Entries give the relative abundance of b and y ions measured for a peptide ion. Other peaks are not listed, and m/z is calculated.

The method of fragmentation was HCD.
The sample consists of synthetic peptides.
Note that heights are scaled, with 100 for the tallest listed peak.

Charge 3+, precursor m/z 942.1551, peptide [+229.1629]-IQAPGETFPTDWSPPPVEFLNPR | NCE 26
272.172[17] "y2"
534.795[22] "y9^2"
542.350[17] "b3"
583.322[100] "y10^2"
626.838[6] "y11^2"
825.467[6] "b6"
876.441[11] "y15^2"
926.514[17] "b7"
971.531[11] "y8"
1068.584[17] "y9"
1073.583[50] "b8"
1165.636[61] "y10"
1252.668[17] "y11"
1386.710[6] "b11"
1659.822[6] "b13"

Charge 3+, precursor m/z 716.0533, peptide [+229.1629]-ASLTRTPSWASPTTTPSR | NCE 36
175.119[62] "y1"
301.207[25] "b1"
359.204[25] "y3"
379.740[50] "b5^2"
388.239[12] "b2"
430.264[12] "b6^2"
460.251[12] "y4"
501.323[25] "b3"
522.306[12] "b8^2"
561.299[12] "y5"
602.371[25] "b4"
615.346[25] "b9^2"
650.864[25] "b10^2"
662.347[25] "y6"
694.380[100] "b11^2"
759.400[75] "y7"
793.430[38] "b13^2"
843.954[38] "b14^2"
846.432[62] "y8"
894.478[38] "b15^2"
917.469[62] "y9"
923.476[38] "y17^2"
986.521[38] "b17^2"
1103.548[25] "y10"
1190.580[12] "y11"
1287.633[50] "y12"
1388.680[25] "y13"

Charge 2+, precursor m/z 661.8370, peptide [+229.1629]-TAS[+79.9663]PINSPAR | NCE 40
175.119[73] "y1"
246.156[2] "y2"
331.218[44] "b1"
343.209[23] "y3"
402.255[31] "b2"
430.241[20] "y4"
544.284[17] "y5"
657.368[4] "y6"
754.421[100] "y7"
779.390[5] "b5"
893.433[3] "b6"

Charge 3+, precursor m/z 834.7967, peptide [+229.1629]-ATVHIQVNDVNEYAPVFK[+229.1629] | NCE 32
301.207[2] "b1"
319.695[14] "b4^2"
360.236[9] "y4^2"
376.237[5] "b5^2"
376.276[17] "y1"
395.755[2] "y5^2"
402.255[2] "b2"
440.266[34] "b6^2"
489.800[17] "b7^2"
501.323[11] "b3"
523.344[27] "y2"
546.822[12] "b8^2"
604.335[62] "b9^2"
622.413[6] "y3"
638.382[22] "b4"
653.869[23] "b10^2"
710.891[22] "b11^2"
719.465[100] "y4"
751.466[17] "b5"
775.412[47] "b12^2"
790.502[30] "y5"
856.944[9] "b13^2"
879.525[9] "b6"
892.462[8] "b14^2"
953.566[16] "y6"
978.593[6] "b7"
1082.608[6] "y7"
1196.651[12] "y8"
1207.663[6] "b9"
1295.720[2] "y9"
1306.732[3] "b10"
1410.747[2] "y10"
1524.790[2] "y11"

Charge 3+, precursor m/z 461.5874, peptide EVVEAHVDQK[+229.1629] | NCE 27
229.118[15] "b2"
376.276[12] "y1"
428.248[28] "y5^2"
463.766[51] "y6^2"
504.334[11] "y2"
528.288[91] "y7^2"
577.822[100] "y8^2"
619.361[27] "y3"
627.356[4] "y9^2"
718.430[17] "y4"

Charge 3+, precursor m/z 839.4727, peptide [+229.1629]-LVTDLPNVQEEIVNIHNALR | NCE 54
175.119[9] "y1"
288.203[1] "y2"
343.254[35] "b1"
359.240[2] "y3"
442.323[20] "b2"
473.283[4] "y4"
543.370[9] "b3"
610.342[3] "y5"
658.397[100] "b4"
723.426[1] "y6"
771.481[16] "b5"
837.469[1] "y7"
868.534[1] "b6"
936.537[1] "y8"
982.577[3] "b7"

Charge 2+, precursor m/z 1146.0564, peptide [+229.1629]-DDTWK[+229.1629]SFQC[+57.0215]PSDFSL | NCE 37
132.102[2] "y1"
219.134[13] "y2"
345.197[36] "b1"
366.202[3] "y3"
460.224[89] "b2"
561.272[25] "b3"
568.261[1] "y5"
665.314[24] "y6"
669.858[30] "b7^2"
733.888[72] "b8^2"
747.351[20] "b4"
813.903[54] "b9^2"
825.345[6] "y7"
862.429[4] "b10^2"
905.945[10] "b11^2"
963.459[100] "b12^2"
1036.993[8] "b13^2"
1080.509[5] "b14^2"
1104.609[13] "b5"
1191.641[9] "b6"
1338.709[6] "b7"
1466.768[9] "b8"
1626.799[2] "b9"

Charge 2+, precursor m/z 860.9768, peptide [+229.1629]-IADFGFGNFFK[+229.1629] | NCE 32
343.254[45] "b1"
376.276[34] "y1"
414.291[24] "b2"
523.344[23] "y2"
529.318[100] "b3"
670.413[17] "y3"
676.387[18] "b4"
733.408[16] "b5"
784.456[8] "y4"
841.477[24] "y5"
880.477[15] "b6"
937.498[8] "b7"
988.545[11] "y6"
1045.567[26] "y7"
1051.541[14] "b8"
1192.635[56] "y8"
1198.609[12] "b9"
1307.662[16] "y9"
1345.678[11] "b10"
1378.699[33] "y10"

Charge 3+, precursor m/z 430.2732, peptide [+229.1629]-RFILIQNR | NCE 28
175.119[44] "y1"
193.639[20] "b1^2"
265.656[8] "y4^2"
289.162[15] "y2"
323.716[12] "b3^2"
380.258[37] "b4^2"
417.220[89] "y3"
436.800[62] "b5^2"
500.829[82] "b6^2"
530.305[100] "y4"
557.850[57] "b7^2"
643.389[39] "y5"
646.424[4] "b3"
759.508[9] "b4"
872.592[8] "b5"
903.541[10] "y7"

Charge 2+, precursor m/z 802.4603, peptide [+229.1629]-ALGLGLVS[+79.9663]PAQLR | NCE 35
175.119[28] "y1"
288.203[15] "y2"
301.207[46] "b1"
414.291[32] "b2"
416.262[7] "y3"
471.313[28] "b3"
487.299[2] "y4"
584.352[100] "y5"
641.418[30] "b5"
751.350[2] "y6"
754.502[39] "b6"
853.571[14] "b7"
1020.524[1] "y9"
1188.659[2] "b10"
1190.629[2] "y11"
1316.718[1] "b11"

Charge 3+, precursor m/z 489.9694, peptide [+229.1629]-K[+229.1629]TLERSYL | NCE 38
132.102[31] "y1"
294.218[26] "b1^2"
295.165[21] "y2"
344.742[19] "b2^2"
401.284[38] "b3^2"
465.805[100] "b4^2"
538.298[22] "y4"
543.855[9] "b5^2"
667.341[17] "y5"
780.425[17] "y6"
881.473[28] "y7"

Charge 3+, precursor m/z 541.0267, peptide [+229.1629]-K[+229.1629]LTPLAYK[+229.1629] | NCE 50
294.218[100] "b1^2"
350.760[51] "b2^2"
376.276[74] "y1"
401.284[65] "b3^2"
449.810[3] "b4^2"
506.352[10] "b5^2"
539.339[54] "y2"
541.871[1] "b6^2"
587.428[59] "b1"
610.376[51] "y3"
700.512[17] "b2"
723.460[17] "y4"
801.560[13] "b3"
820.513[23] "y5"
898.613[2] "b4"
921.561[2] "y6"
1011.697[4] "b5"
1034.645[1] "y7"

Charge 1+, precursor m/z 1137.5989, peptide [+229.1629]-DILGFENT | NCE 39
345.197[100] "b1"
458.281[39] "b2"
571.365[18] "b3"
628.387[20] "b4"
775.455[4] "b5"
904.498[3] "b6"

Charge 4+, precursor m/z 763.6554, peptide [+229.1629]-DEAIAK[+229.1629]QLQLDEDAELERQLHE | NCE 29
148.060[8] "y1"
285.119[84] "y2"
341.685[10] "y5^2"
345.197[8] "b1"
398.203[8] "y3"
462.749[12] "y7^2"
474.240[8] "b2"
527.270[8] "y8^2"
543.832[47] "b6^2"
545.277[22] "b3"
562.788[39] "y9^2"
607.861[67] "b7^2"
620.302[8] "y10^2"
658.361[16] "b4"
664.403[53] "b8^2"
682.363[10] "y5"
684.823[12] "y11^2"
728.432[69] "b9^2"
742.337[2] "y12^2"
784.974[20] "b10^2"
798.879[2] "y13^2"
811.406[16] "y6"
842.488[31] "b11^2"
842.787[20] "b18^3"
885.473[61] "b19^3"
907.009[8] "b12^2"
923.167[100] "b20^3"
924.490[16] "y7"
964.522[37] "b13^2"
968.854[4] "b21^3"
1000.041[6] "b14^2"
1053.532[8] "y8"
1064.562[14] "b15^2"
1124.569[6] "y9"
1185.626[4] "b17^2"
1239.596[4] "y10"
1368.639[2] "y11"
1483.666[4] "y12"